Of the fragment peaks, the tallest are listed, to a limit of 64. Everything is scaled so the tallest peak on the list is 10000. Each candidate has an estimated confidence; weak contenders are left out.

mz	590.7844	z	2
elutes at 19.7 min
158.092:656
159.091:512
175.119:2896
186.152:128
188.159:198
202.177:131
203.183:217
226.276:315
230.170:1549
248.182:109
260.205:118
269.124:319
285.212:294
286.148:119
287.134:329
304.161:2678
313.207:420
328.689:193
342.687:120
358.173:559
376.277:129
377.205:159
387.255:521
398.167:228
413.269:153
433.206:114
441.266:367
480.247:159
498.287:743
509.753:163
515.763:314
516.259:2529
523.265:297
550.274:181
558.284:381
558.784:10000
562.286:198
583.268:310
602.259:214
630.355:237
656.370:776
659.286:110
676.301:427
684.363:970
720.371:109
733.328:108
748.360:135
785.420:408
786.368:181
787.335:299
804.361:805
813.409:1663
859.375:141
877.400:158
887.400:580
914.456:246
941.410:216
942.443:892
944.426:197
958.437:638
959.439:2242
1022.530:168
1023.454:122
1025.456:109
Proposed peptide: [TMT6plex]-M[Oxidation]QGWEER
Chance of being right: 99%
PTMs: a TMT 6/10/11-plex tag on the N-terminus and oxidation on M1
Precursor mass error: -0.3 ppm
Intensity explained: 62%
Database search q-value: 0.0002
Protein match: Ribosomal RNA processing protein 1 homolog A (RRP1, P56182)
Protein positions: 135-141
Observed mass: 1179.554 Da
Order taken from the database: none
Peaks accounted for: parent-CH4SO 2+ at 558.78, y1 at 175.12, y2 at 304.16, b5-CH4SO at 813.41, intact tag at 230.17, b4-CH4SO at 684.36, y6 at 804.36, b3-CH4SO at 498.29, y1-NH3 at 158.09, imm W at 159.09, y5 at 676.30, b2-CH4SO at 441.27, y2-NH3 at 287.13, y6-NH3 at 787.34, y4-NH3 at 602.26, b3 at 562.29, b1 at 377.21, b5 at 877.40, b4 at 748.36, y2-H2O at 286.15, y3 at 433.21, y5-NH3 at 659.29, a4 at 720.37

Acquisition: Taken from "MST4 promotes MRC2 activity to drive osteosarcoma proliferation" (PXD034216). The sample was obtained from Homo sapiens. Recorded for this sample: strain: SaOS-2; material: osteosarcoma cells; tmt mix: MST4 overexpression and empty vector control, three replicates each. Digestion of the proteins employed trypsin. The fragmentation method was HCD, and the measurements were made on Orbitrap Fusion.